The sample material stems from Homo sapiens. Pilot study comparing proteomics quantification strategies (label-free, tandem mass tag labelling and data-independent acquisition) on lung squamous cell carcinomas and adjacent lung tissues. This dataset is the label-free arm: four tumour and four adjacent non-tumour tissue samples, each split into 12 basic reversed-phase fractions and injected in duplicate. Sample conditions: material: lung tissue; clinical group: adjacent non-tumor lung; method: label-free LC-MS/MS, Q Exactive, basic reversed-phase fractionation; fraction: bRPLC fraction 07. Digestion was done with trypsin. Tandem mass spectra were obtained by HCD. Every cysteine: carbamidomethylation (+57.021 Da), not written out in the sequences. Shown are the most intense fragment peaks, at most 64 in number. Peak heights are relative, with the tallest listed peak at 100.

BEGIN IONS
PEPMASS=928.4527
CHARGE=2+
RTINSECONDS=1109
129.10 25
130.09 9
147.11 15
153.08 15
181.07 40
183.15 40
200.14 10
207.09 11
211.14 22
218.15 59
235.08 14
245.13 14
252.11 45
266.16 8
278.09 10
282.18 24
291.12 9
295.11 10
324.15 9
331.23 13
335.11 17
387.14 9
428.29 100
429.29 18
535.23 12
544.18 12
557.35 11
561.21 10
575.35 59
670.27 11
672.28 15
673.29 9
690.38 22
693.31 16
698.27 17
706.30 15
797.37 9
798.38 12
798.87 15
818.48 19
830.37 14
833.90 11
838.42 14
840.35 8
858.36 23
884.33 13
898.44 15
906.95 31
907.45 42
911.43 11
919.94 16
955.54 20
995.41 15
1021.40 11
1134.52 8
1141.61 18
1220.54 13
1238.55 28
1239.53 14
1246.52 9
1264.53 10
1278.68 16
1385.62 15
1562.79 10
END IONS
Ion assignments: 428.29 is y4, 218.15 is y2, 575.35 is y5, 183.15 is int PI-CO, 181.07 is b1, 129.10 is y1-H2O, 282.18 is int PIA, 211.14 is int PI, 690.38 is y6, 955.54 is y8, 818.48 is y7, 1141.61 is y9, 335.11 is b3-NH3, 698.27 is b6-NH3, 919.94 is precursor-NH3++, 1278.68 is y10, 147.11 is y1, 153.08 is a1, 706.30 is b11-NH3++, 838.42 is y14++, 245.13 is int FP, 331.23 is y3, 1021.40 is b8-NH3, 1264.53 is b10-NH3, 295.11 is b2, 561.21 is b5-NH3, 200.14 is y2-H2O, 278.09 is b2-NH3, 324.15 is int HW, 130.09 is y1-NH3, 266.16 is int HK
Peptide: [+43.0058]-HNGPEHWHKDFPIAK
Assignment confidence: 0.99
Not ruled out: none
Modified residues: carbamylation on the N-terminus
Elemental formula: C85H118N26O22
Monoisotopic mass: 1854.8914 Da
Share of listed intensity explained: 57%
Observed mass: 1854.891 Da